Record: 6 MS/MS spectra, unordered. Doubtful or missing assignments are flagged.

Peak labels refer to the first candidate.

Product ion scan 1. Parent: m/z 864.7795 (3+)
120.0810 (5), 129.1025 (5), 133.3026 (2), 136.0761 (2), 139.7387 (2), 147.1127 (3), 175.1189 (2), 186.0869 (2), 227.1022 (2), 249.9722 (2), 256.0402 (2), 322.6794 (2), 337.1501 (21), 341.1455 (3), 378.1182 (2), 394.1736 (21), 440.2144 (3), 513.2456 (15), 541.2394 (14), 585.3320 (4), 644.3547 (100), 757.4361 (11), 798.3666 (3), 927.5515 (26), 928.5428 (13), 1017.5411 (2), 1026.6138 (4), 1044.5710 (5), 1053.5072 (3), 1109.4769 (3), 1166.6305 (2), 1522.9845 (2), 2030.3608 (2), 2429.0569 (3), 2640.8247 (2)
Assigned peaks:
y1 175.1189
y5 644.3547
y5^2+ 322.6794
y6 757.4361
y8 927.5515
y9 1026.6138
b3 337.1501
b4 394.1736
b5 541.2394
b10 1109.4769
y18-18^2+ 1017.5411
a5 513.2456
internal-QG 186.0869
internal-EP 227.1022
internal-PEN 341.1455
internal-PENV 440.2144
imm. F 120.0810
Leading candidate: [-17.0265]-QPQGFEPENVKDDVVGLIPLC[+57.0215]VR (0.90)
Intensity explained: 80%

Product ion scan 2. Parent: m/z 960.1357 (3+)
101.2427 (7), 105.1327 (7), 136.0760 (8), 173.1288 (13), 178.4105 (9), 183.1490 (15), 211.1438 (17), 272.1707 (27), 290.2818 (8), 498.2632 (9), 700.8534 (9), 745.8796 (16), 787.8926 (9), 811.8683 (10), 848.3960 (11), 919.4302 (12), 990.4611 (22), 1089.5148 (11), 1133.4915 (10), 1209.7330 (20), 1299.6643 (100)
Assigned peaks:
y2 272.1707
y8 919.4302
y9 990.4611
y10 1089.5148
y12 1299.6643
b7 848.3960
a2 173.1288
internal-PL-28 183.1490
internal-PL 211.1438
Leading candidate: SIEEFIESC[+57.0215]GIQSVPLVAAQDDAFPR (0.60)

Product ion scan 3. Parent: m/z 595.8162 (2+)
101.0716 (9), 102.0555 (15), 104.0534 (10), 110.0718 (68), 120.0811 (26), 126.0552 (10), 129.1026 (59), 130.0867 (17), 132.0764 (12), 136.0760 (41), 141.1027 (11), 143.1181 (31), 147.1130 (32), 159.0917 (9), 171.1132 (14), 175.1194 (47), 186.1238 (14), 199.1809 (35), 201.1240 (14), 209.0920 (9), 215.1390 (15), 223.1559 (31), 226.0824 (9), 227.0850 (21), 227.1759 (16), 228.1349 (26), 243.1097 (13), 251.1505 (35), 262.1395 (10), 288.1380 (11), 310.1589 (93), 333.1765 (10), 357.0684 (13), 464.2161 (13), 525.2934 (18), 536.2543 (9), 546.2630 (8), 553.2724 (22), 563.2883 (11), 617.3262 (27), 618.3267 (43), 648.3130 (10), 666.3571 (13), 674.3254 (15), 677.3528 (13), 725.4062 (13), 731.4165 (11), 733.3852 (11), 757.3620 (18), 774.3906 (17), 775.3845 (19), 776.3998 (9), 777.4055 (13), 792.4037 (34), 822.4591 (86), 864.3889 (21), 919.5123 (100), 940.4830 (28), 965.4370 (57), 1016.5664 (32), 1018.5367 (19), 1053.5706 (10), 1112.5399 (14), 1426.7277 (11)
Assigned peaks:
y1 147.1130
y2 262.1395
y3 333.1765
y4 464.2161
y5 563.2883
y8 940.4830
y9 1053.5706
b2 251.1505
y1-18 129.1026
y1-17 130.0867
y5-17 546.2630
a2 223.1559
imm. M 104.0534
imm. H 110.0718
imm. Y 136.0760
Leading candidate: HLYTLVMADK (0.99)
Intensity explained: 25%

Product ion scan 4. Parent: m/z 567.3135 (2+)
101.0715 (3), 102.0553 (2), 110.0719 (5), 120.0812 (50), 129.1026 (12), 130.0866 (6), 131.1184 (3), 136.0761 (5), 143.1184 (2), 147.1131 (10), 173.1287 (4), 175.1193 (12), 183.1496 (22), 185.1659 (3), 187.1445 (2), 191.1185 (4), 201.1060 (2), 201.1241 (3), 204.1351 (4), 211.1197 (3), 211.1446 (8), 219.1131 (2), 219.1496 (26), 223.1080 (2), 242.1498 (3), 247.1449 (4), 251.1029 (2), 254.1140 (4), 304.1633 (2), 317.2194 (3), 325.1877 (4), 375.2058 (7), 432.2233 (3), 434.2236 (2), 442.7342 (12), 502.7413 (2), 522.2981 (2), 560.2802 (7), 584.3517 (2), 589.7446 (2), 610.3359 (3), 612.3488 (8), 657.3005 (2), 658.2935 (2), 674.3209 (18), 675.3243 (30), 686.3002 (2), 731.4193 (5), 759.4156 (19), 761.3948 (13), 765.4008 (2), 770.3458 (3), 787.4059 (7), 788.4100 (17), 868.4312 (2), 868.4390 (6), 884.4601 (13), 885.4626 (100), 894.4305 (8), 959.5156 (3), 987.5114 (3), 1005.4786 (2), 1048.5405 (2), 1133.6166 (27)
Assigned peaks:
y1 147.1131
y3 375.2058
b6 612.3488
b7 759.4156
b9 987.5114
y1-18 129.1026
y1-17 130.0866
b2-17 211.1197
a6 584.3517
a7 731.4193
a9 959.5156
precursor 1133.6166
imm. F 120.0812
Leading candidate: ARPSTVFPMK (0.80)

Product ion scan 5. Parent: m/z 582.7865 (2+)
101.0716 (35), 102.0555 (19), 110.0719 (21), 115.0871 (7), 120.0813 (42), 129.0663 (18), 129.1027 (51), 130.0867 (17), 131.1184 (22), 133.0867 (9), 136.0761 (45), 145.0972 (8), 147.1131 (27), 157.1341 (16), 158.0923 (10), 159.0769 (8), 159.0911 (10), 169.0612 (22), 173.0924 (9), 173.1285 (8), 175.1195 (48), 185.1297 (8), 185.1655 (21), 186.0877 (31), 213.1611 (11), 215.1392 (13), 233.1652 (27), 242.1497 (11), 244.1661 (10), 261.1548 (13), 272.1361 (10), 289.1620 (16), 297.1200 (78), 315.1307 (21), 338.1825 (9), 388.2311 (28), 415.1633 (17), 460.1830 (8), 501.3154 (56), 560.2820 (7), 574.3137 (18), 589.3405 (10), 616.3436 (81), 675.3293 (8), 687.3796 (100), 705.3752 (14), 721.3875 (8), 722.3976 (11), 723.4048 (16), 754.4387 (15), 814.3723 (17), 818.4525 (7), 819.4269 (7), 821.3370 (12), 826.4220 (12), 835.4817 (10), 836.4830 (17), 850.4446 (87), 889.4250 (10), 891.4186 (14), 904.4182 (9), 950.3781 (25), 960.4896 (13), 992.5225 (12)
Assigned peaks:
y1 175.1195
y2 289.1620
y3 388.2311
y4 501.3154
y5 616.3436
y6 687.3796
y7 850.4446
b3 315.1307
y1-17 158.0923
y2-17 272.1361
y8-18 960.4896
b2-18 169.0612
b3-18 297.1200
b4-18 460.1830
a1 102.0555
a2 159.0769
internal-IV-28 185.1655
internal-GQ 186.0877
internal-IV 213.1611
imm. Q 101.0716
imm. Y 136.0761
Leading candidate: EGQYADIVNR (0.99)
Intensity explained: 54%

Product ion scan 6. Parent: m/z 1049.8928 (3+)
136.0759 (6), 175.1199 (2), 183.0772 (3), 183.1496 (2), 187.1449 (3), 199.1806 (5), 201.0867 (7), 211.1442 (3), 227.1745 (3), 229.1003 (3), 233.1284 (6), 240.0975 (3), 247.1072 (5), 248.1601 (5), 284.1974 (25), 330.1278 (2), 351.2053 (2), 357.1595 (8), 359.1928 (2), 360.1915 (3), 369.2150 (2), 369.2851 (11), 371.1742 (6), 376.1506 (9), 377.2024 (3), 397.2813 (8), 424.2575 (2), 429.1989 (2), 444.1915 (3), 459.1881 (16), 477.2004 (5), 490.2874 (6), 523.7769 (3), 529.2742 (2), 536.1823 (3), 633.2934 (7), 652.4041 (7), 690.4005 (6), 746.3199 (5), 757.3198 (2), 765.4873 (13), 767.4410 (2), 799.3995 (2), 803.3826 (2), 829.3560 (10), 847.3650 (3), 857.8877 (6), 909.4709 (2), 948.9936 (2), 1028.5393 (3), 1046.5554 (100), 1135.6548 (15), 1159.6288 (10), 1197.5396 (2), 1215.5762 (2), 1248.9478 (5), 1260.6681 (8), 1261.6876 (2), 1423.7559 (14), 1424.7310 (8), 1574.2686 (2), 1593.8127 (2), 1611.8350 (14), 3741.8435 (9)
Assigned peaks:
y2 248.1601
y3 377.2024
y4 490.2874
y6 690.4005
y9 1046.5554
y9^2+ 523.7769
y10 1159.6288
y11 1260.6681
y12 1423.7559
b2 227.1745
b3 284.1974
b4 397.2813
b8 765.4873
b11 1135.6548
b15 1611.8350
y3-18 359.1928
y9-18 1028.5393
b15-18 1593.8127
a2 199.1806
a4 369.2851
internal-LP-28 183.1496
internal-LP 211.1442
internal-PM 229.1003
internal-PMQ 357.1595
internal-PLSA 369.2150
internal-PLC[+57.0215] 371.1742
internal-PYD 376.1506
internal-PMQS 444.1915
internal-PYDT 477.2004
internal-C[+57.0215]PYD 536.1823
internal-PLC[+57.0215]PYD 746.3199
imm. Y 136.0759
Leading candidate: LIGLPLSAPLC[+57.0215]PYDTIYTLPMQSIIETK (0.99)
Intensity explained: 70%

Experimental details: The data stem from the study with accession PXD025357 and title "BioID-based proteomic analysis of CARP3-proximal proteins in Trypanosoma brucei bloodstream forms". This one is from Trypanosoma brucei. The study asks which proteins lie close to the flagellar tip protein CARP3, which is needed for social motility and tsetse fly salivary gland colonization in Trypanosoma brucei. Proteolysis: trypsin. Instrument of acquisition: Q Exactive. Processing: isotope clusters collapsed and converted to charge 1; other peaks left as measured.